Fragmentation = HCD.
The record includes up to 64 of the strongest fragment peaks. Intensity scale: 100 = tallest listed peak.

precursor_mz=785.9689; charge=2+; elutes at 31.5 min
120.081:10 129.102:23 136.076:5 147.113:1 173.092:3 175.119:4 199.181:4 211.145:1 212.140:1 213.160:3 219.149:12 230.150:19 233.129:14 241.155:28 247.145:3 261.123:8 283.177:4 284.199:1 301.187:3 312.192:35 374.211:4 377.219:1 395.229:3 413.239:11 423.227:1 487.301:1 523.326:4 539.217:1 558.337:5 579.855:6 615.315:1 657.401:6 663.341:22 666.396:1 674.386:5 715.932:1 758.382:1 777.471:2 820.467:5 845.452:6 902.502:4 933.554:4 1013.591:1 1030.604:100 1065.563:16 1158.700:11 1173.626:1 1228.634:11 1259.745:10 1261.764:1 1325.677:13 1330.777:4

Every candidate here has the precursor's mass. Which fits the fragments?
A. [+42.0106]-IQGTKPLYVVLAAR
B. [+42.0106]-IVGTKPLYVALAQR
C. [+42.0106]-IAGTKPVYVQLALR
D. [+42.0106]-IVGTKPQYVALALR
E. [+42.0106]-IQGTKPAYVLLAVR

B. Matching the b and y ions to the spectrum gives 1 for A, 13 for B, 1 for C, 8 for D and 1 for E.

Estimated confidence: 0.99
Peaks accounted for: imm(Y) (136.076), y1 (175.119), int PL (211.145), int TK-H2O (212.140), int TK (230.150), a3 (284.199), b3 (312.192), y3 (374.211), b4-H2O (395.229), b4 (413.239), y4 (487.301), b5-H2O (523.326), y5 (558.337), y10^2+ (579.855), y6 (657.401), y7 (820.467), y8 (933.554), y9 (1030.604), y10 (1158.700), y11 (1259.745)